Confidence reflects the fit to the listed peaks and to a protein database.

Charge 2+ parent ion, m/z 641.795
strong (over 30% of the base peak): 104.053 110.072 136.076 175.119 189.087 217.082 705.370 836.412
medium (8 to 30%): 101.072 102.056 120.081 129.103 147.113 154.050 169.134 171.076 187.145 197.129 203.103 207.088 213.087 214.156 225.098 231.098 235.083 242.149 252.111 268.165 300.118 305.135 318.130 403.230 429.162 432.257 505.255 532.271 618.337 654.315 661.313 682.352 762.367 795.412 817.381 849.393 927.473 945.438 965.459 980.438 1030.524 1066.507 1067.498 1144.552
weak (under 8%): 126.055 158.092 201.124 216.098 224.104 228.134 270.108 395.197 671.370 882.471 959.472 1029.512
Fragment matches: y1 at 175.119, y7 at 836.412, y6 at 705.370, b2 at 217.082, a2 at 189.087, imm(M) at 104.053, imm(Q) at 101.072, y4 at 505.255, y8 at 965.459, y9 at 1066.507, b3-H2O at 300.118, y5 at 618.337, imm(E) at 102.056, b3 at 318.130, b4-H2O at 429.162, y1-NH3 at 158.092
Top candidate: SETEMSLMQAR
Estimated probability: 0.99
Modified residues: none
Calculated mass: 1281.5693 Da
Precursor neutral mass: 1281.575 Da
Residues the ladder does not order: S1-E2, M8-A10

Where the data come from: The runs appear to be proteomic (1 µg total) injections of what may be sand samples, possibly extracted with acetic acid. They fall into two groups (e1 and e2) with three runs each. Enzyme: trypsin. Fragmentation: HCD.